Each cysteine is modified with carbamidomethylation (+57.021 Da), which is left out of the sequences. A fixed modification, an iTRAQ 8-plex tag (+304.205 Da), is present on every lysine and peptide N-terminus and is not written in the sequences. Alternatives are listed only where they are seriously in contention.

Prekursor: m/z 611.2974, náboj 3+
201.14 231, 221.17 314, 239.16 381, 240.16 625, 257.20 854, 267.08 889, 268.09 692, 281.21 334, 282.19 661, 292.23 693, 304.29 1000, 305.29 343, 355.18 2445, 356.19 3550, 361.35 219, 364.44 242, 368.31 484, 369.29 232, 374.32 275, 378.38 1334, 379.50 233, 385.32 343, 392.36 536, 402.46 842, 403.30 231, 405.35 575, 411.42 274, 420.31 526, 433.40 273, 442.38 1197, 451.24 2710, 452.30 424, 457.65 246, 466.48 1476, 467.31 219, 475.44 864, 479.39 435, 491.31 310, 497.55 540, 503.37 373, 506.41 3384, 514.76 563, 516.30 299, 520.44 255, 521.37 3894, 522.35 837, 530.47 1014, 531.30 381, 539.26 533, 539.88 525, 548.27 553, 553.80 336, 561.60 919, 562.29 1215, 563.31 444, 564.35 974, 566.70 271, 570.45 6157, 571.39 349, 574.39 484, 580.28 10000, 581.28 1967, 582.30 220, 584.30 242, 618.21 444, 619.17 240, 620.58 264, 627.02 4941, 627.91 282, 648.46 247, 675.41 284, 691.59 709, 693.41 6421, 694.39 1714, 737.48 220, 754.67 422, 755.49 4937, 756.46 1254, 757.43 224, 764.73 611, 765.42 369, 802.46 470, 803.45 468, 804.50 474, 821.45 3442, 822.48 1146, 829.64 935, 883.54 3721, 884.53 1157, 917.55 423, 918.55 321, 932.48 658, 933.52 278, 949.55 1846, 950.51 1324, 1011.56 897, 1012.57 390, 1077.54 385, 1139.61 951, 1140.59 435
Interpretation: SEAYQQQIEM(+15.99)ER - 0.99
Chemical formula: C69[13C]7H122N21[15N]O28S
Error: -1.2 ppm
Share of listed intensity explained: 73%
Cleavages seen: 10 of 11
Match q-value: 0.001
Identified fragments:
y2 +ER 304.29
y3 +M(+15.99) 451.24
y4 +E 580.28
y5 +I 693.41
y6 +Q 821.45
y6 2+ 411.42
y7 +Q 949.55
y7 2+ 475.44
y8 +Q 1077.54
b1 +S 392.36
b2 +E 521.37
b4 +AY 755.49
b4 2+ 378.38
b5 +Q 883.54
b5 2+ 442.38
b6 +Q 1011.56
b6 2+ 506.41
b7 +Q 1139.61
b7 2+ 570.45
b8 2+ +I 627.02
b11 2+ +EM(+15.99)E 829.64
y4-H2O 562.29
y5-H2O 675.41
y6-H2O 2+ 402.46
y7-H2O 2+ 466.48
y8-H2O 2+ 530.47
b2-H2O 503.37
b3-H2O 574.39
b4-H2O 737.48
b7-H2O 2+ 561.60
a3 564.35
y3 13C 452.30
b2 13C 522.35
y4 13C 581.28
y5 13C 694.39
b4 13C 756.46
y6 13C 822.48
b5 13C 884.53
y7 13C 950.51
b6 13C 1012.57
b7 13C 1140.59

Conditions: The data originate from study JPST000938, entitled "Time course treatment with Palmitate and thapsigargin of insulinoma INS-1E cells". The origin of the sample is Rattus rattus. Proteins were subjected to digestion with trypsin. Instrument used: LTQ Orbitrap Velos. Fragmentation used: CID. Low-resolution MS/MS; allow 0.5 m/z on fragment masses.